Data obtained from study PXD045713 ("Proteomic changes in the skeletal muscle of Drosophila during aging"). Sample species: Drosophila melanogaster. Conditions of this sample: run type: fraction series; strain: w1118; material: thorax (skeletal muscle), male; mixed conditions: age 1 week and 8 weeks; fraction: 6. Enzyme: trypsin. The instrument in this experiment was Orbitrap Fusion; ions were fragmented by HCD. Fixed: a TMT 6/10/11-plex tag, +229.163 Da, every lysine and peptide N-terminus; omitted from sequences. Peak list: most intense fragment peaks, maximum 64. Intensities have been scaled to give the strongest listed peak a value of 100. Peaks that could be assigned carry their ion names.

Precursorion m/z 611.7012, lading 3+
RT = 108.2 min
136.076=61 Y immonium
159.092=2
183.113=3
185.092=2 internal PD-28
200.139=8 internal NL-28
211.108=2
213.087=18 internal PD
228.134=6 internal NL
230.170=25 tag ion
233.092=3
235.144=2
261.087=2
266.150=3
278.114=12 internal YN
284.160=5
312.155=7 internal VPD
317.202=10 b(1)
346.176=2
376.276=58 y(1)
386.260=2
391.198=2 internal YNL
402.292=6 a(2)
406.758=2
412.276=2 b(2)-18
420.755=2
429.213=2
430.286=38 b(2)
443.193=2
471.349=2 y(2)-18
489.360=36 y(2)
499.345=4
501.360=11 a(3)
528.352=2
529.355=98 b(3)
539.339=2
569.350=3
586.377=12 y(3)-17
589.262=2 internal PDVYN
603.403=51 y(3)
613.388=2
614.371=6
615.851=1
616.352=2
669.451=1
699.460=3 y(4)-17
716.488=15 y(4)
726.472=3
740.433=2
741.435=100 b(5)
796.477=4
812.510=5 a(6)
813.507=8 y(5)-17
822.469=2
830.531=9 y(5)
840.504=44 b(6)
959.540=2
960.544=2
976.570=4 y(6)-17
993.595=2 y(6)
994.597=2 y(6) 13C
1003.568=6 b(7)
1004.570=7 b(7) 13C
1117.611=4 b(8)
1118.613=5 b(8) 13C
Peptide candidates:
1) SLVPDVYNLNLK, high
PTMs: only the fixed ones
Chemical formula: C79[13C]8H143N17[15N]2O23
Precursor error: +0.2 ppm
Intensity explained: 91%
Backbone bonds with an ion: 10 of 11
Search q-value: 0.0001
Protein match: GH23390p (Dmel\CG6028, Q95SI7)
Position in protein: 202-213
Organism: Drosophila melanogaster